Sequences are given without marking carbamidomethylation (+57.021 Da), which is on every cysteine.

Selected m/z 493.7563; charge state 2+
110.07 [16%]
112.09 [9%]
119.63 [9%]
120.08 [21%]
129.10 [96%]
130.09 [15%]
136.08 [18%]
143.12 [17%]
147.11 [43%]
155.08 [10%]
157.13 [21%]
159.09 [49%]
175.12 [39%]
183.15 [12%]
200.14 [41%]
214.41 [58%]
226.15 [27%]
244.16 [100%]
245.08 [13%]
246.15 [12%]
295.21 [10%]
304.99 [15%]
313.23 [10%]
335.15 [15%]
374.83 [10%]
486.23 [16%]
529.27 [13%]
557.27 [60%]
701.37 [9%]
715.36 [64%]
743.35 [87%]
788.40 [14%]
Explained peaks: 147.11 (y1 +K), 244.16 (y2 +P), 486.23 (b4), 557.27 (b5 +A), 743.35 (b6 +W), 129.10 (y1-H2O), 130.09 (y1-NH3), 226.15 (y2-H2O), 529.27 (a5), 112.09 (Imm-R-NH3), 159.09 (Imm-W)
Top hit: RAEEAWPK (99%)
Calculated mass: 985.4981 Da | Share of listed intensity explained: 54% | Backbone bonds with an ion: 4 of 7 | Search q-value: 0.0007 | Source protein: Glycogen phosphorylase (glgP, P9WMW1) | Organism: Mycobacterium tuberculosis | Neutral mass: 985.498 Da

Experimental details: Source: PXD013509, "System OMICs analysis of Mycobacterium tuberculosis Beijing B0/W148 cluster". The origin of the sample is Mycobacterium tuberculosis. Sample details: material: cells; medium: Middlebrook 7H9 with OADC; extract: whole-cell lysate, in-gel trypsin digest. Protein cleavage by trypsin. The instrument used was Q Exactive.